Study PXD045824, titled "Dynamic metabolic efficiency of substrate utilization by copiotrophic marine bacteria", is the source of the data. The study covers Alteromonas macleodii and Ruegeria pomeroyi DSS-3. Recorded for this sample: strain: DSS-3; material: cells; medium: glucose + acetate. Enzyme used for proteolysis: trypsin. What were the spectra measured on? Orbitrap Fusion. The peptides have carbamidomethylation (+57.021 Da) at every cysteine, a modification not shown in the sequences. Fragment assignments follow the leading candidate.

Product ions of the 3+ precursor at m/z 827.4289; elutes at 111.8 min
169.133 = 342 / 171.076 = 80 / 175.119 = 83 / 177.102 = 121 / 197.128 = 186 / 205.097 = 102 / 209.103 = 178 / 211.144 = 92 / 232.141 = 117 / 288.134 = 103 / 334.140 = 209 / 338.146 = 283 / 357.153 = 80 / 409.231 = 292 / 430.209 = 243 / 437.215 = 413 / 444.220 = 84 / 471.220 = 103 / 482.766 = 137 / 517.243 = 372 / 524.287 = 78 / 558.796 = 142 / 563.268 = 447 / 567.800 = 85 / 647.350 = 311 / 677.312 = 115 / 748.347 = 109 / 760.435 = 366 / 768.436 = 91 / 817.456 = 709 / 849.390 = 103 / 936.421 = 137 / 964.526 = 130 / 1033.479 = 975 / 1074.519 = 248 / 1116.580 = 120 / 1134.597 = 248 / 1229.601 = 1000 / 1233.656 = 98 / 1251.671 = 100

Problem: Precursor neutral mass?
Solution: Taking the proton mass 1.00728 off the m/z and then multiplying by 3 gives 2479.265 Da.

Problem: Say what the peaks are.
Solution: y5+ at 563.27, y6+ at 677.31, y7+ at 748.35, y8+ at 849.39, y9+ at 936.42, y10+ at 1033.48, y10++ at 517.24, y12+ at 1229.60, b2+ at 209.10, b3+ at 338.15, b4+ at 437.22, b6+ at 647.35, b7+ at 760.44, b8+ at 817.46, b8++ at 409.23, b9+ at 964.53, b9++ at 482.77, b12+ at 1251.67, b10-H2O++ at 524.29, b11-H2O+ at 1134.60, b11-H2O++ at 567.80, b12-H2O+ at 1233.66, int(VP-CO) at 169.13, int(GF-CO) at 177.10, int(VP) at 197.13, int(GF) at 205.10, int(PI) at 211.14, int(PSTAN) at 471.22

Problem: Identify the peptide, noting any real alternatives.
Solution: AHEVPIIGFTSVPVPSTANPMGMK, 99%

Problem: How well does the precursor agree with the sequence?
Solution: The error is +1.8 ppm, given a calculated m/z of 827.4274.

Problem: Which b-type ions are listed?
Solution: b2, b3, b4, b6, b7, b8, b9 and b12.

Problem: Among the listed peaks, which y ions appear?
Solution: y5, y6, y7, y8, y9, y10 and y12.